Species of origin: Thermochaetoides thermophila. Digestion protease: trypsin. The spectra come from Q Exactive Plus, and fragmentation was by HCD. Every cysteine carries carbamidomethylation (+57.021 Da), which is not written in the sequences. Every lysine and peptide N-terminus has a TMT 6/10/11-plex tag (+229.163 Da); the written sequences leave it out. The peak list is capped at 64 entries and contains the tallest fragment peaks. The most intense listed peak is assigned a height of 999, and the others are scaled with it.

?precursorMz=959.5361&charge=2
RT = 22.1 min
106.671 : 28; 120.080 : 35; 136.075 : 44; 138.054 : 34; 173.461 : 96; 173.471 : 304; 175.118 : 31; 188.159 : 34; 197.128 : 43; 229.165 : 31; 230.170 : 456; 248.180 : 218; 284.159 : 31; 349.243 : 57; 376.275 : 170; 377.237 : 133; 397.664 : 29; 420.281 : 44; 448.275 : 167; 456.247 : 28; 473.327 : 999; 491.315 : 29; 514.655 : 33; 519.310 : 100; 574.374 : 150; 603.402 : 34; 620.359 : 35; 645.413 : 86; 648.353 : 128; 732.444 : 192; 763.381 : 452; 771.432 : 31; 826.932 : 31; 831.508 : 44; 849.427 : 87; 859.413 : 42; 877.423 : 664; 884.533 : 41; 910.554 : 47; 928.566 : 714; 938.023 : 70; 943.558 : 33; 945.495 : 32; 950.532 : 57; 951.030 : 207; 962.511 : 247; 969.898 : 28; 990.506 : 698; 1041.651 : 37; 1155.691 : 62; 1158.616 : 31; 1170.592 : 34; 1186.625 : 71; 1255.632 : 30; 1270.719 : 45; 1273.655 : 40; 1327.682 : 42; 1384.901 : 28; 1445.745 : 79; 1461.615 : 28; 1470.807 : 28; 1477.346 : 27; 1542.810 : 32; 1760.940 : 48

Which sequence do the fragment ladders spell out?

Given a precursor m/z of 959.5361 and a charge of 2+, the neutral mass equals 1917.058 Da.

The y series goes from the C-terminus, and its starting value is water plus a proton (19.018):
y1 376.275: +357.257 = K(+229.16)
y2 473.327: +97.052 = P
y3 574.374: +101.047 = T
y4 645.413: +71.039 = A
y5 732.444: +87.031 = S
y6 831.508: +99.064 = V
y7 928.566: +97.058 = P
y8 1041.651: +113.085 = L/I
y9 1155.691: +114.040 = N
y10 1270.719: +115.028 = perhaps D
y12 1470.807: +200.088 = possibly A + E
From the end of the y ladder to the whole peptide (MH+): 447.26 = possibly A + F, after taking off the terminal +229.16

b series (read from the N-terminus; start 1.007, a proton):
b1 377.237: +376.230 = F with the terminal +229.16
b2 448.275: +71.038 = A
b3 519.310: +71.035 = A
b4 648.353: +129.043 = E
b5 763.381: +115.028 = perhaps D
b6 877.423: +114.042 = N
b7 990.506: +113.083 = L/I
b9 1186.625: +196.119 = possibly P + V
b10 1273.655: +87.030 = S
b12 1445.745: +172.090 = possibly A + T
b13 1542.810: +97.065 = P
Remaining mass between the last b ion and MH+ - H2O: 357.24 = K(+229.16)

Putting the steps together: FAAE(115.028 Da)NLPVSATPK. This is not a full sequence. Any L could be I.

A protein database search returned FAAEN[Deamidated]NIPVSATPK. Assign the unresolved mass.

The gap of 115.028 is N[Deamidated], calculated 115.027.
The whole peptide comes to 1917.061 Da, against 1917.058 measured.

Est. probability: 0.99
What each peak is: imm F 120.080; int(PV) 197.128; tag ion 230.170; int(PVS) 284.159; a1 349.243; y1 376.275; b1 377.237; a2 420.281; b2 448.275; int(PVSAT) 456.247; y2 473.327; a3 491.315; b3 519.310; y3 574.374; a4 620.359; y4 645.413; b4 648.353; y5 732.444; b5 763.381; y6 831.508; a6 849.427; b6-H2O 859.413; b6 877.423; y7-H2O 910.554; y7 928.566; prec-H2O++ 950.532; prec-NH3++ 951.030; a7 962.511; b7 990.506; y8 1041.651; y9 1155.691; b9 1186.625; y10 1270.719; b10 1273.655; b11-NH3 1327.682; b12 1445.745; y12 1470.807; b13 1542.810